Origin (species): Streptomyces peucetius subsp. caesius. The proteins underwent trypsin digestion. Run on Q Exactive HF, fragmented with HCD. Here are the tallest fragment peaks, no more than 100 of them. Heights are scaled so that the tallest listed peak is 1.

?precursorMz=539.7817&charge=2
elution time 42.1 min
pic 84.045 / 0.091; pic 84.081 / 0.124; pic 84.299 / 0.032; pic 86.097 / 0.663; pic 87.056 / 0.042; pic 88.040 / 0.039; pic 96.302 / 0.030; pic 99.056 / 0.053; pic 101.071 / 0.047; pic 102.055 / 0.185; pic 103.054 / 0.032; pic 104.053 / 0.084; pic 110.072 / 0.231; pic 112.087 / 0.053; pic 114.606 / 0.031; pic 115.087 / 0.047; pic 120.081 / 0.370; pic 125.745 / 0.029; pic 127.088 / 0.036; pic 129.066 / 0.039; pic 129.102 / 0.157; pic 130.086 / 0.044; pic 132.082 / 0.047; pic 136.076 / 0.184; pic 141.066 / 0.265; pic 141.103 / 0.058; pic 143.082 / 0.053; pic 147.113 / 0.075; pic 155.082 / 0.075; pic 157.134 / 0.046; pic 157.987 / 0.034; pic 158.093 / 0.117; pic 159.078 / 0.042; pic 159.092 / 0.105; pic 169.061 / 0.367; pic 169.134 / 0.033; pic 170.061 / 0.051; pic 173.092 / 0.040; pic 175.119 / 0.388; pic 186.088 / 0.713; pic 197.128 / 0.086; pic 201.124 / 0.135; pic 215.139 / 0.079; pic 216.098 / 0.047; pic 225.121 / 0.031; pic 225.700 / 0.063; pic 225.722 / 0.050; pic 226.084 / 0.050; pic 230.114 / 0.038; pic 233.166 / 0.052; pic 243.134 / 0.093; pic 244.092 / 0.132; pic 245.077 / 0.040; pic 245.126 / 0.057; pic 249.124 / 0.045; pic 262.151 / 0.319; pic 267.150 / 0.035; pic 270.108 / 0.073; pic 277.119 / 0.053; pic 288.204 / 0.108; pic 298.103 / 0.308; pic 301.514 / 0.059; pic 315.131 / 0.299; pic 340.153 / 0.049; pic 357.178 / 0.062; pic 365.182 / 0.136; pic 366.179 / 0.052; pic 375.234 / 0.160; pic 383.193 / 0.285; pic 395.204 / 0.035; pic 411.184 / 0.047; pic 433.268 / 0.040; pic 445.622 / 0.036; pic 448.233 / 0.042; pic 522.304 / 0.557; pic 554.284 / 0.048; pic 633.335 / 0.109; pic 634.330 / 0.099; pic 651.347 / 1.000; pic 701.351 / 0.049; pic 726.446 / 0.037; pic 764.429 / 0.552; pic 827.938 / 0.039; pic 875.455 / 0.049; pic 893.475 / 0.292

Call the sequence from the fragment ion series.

Precursor: m/z 539.7817; charge: 2+; neutral mass: 1077.549 Da.

y ladder, starting at 19.018 for water plus a proton, read from the C-terminus:
y1 175.119: +156.101 = R
y2 262.151: +87.032 = S
y3 375.234: +113.083 = L/I
y4 522.304: +147.070 = F
y5 651.347: +129.043 = E
y6 764.429: +113.082 = L/I
y7 893.475: +129.046 = E
Beyond the last y ion, up to the whole peptide (MH+): 185.08 = a gap, perhaps A + N, or G + Q

b ladder, read from the N-terminal end, beginning with a proton (1.007):
b2 186.088: +185.081 = a gap, perhaps A + N, or G + Q
b3 315.131: +129.043 = E

These steps get as far as {185.081}ELEFLSR, leaving the gaps open. Any L could be I.

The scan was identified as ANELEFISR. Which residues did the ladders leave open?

- AN: calculated 185.080, observed 185.081
Calculated mass 1077.545 Da; observed 1077.549 Da.

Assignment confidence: near certain, 99%
Peak annotations: 84.045 [imm E-18], 86.097 [imm L/I], 87.056 [imm N], 102.055 [imm E], 112.087 [imm R-17], 120.081 [imm F], 158.093 [a2], 169.061 [b2-17], 175.119 [y1], 186.088 [b2], 201.124 [int IS], 215.139 [int EL-28], 216.098 [int NE-28], 226.084 [int NE-18], 243.134 [int EL], 244.092 [int NE], 245.126 [y2-17], 249.124 [int EF-28], 262.151 [y2], 277.119 [int EF], 298.103 [b3-17], 315.131 [b3], 357.178 [int NEL], 375.234 [y3], 411.184 [b4-17], 522.304 [y4], 633.335 [y5-18], 651.347 [y5], 764.429 [y6], 875.455 [y7-18], 893.475 [y7]